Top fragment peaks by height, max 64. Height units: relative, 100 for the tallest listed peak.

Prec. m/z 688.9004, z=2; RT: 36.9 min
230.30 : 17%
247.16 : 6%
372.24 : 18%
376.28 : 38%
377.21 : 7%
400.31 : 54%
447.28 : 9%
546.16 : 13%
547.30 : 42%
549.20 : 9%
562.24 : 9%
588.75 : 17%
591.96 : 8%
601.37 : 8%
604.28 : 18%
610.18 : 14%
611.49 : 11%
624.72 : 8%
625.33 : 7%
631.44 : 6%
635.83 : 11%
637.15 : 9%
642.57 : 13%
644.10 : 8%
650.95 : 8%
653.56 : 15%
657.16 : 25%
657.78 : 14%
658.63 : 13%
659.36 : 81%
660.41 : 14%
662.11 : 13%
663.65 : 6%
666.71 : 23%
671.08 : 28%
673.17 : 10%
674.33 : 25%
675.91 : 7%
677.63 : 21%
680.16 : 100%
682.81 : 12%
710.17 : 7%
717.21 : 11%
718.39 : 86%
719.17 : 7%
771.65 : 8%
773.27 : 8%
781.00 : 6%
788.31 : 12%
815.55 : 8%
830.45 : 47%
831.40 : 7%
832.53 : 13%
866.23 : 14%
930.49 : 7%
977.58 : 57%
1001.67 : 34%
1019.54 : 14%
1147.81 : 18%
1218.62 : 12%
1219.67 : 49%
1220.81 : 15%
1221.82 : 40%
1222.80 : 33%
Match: (tmt)-K(ac)FGNPGEK(tmt)
Confidence: confident, 99%
Modified residues: a TMT 6/10/11-plex tag on the N-terminus, acetylation on K1 and a TMT 6/10/11-plex tag on K8
Molecular formula: C57[13C]8H103N13[15N]2O17
Calculated monoisotopic mass: 1375.7865 Da
Precursor mass error: -0.2 ppm
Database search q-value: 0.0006
Source protein: Probable ATP-dependent RNA helicase DDX5 (DDX5, P17844)
Precursor neutral mass: 1375.786 Da
Stretches of unproven order: G6-E7
Assignments:
ion	m/z
a1	372.24
y1	376.28
y1 M+1	377.21
b1	400.31
b2	547.30
y3	562.24
b3	604.28
y4	659.36
y4 M+1	660.41
prec-H2O++	680.16
b4	718.39
b5	815.55
y6	830.45
y6 M+1	831.40
y7	977.58
b7	1001.67

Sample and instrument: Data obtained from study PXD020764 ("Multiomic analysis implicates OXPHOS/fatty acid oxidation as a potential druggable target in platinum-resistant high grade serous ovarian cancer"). The sample was sourced from Homo sapiens. Conditions of this sample: material: cells; health: high grade serous ovarian cancer; extract: acetyl-lysine peptide enrichment (acetylome); multiplexed conditions: cell line pairs (platinum-sensitive and resistant), carboplatin 8 h, 24 h or vehicle, plus bridge channel. Digested with trypsin. MS2 spectra: CID, acquired on Orbitrap Fusion. The fragment scans are low resolution (about ±0.5 m/z).